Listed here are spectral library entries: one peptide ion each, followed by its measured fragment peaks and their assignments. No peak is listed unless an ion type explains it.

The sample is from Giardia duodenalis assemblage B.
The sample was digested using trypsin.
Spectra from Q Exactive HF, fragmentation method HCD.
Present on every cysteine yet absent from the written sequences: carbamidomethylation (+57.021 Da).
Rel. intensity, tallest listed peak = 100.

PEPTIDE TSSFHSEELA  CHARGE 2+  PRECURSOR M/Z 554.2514
x=84.045; int=8; annotation=imm E-H2O | x=86.097; int=100; annotation=imm L/I | x=90.056; int=17; annotation=y1+ | x=102.056; int=9; annotation=imm E | x=110.072; int=14; annotation=imm H | x=120.081; int=5; annotation=imm F |
x=161.092; int=17; annotation=a2+ | x=189.088; int=15; annotation=b2+ | x=203.139; int=14; annotation=y2+ | x=258.109; int=5; annotation=b3-H2O+ | x=372.165; int=5; annotation=internal-SFH | x=560.248; int=9; annotation=b5+ |
x=776.314; int=7; annotation=b7+ | x=887.347; int=7; annotation=b8-H2O+ | x=905.362; int=35; annotation=b8+
Match probability: 0.99

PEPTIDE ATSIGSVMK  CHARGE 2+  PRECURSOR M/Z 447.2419
x=72.081; int=15; annotation=imm V | x=74.061; int=10; annotation=imm T | x=84.081; int=11; annotation=imm K-NH3 | x=86.097; int=100; annotation=imm L/I | x=104.053; int=12; annotation=imm M | x=129.102; int=24; annotation=y1-H2O+ |
x=130.086; int=12; annotation=y1-NH3+ | x=145.097; int=59; annotation=a2+ | x=147.113; int=23; annotation=y1+ | x=155.081; int=15; annotation=b2-H2O+ | x=173.092; int=34; annotation=b2+ | x=173.128; int=28; annotation=internal-SI-CO |
x=201.123; int=10; annotation=internal-SI | x=242.113; int=16; annotation=b3-H2O+ | x=278.152; int=16; annotation=y2+ | x=521.274; int=54; annotation=y5+ | x=634.359; int=12; annotation=y6+ | x=721.393; int=36; annotation=y7+
Match probability: 0.99

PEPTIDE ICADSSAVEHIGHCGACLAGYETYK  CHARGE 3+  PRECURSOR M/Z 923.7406
x=246.127; int=23; annotation=a2+ | x=274.121; int=60; annotation=b2+ | x=300.157; int=18; annotation=internal-AVE | x=347.102; int=17; annotation=internal-CAD | x=760.348; int=19; annotation=y6+ | x=886.046; int=28; annotation=y24+++ |
x=918.910; int=25; annotation=y16++ | x=1032.968; int=17; annotation=y18++ | x=1068.483; int=23; annotation=y19++ | x=1112.008; int=24; annotation=y20++ | x=1155.524; int=33; annotation=y21++ | x=1213.027; int=46; annotation=y22++ |
x=1232.540; int=18; annotation=y11+ | x=1240.037; int=15; annotation=y23-NH3++ | x=1248.552; int=100; annotation=y23++ | x=1328.541; int=20; annotation=y24++ | x=1392.584; int=23; annotation=y12+ | x=1586.688; int=26; annotation=y14+
Match probability: 0.99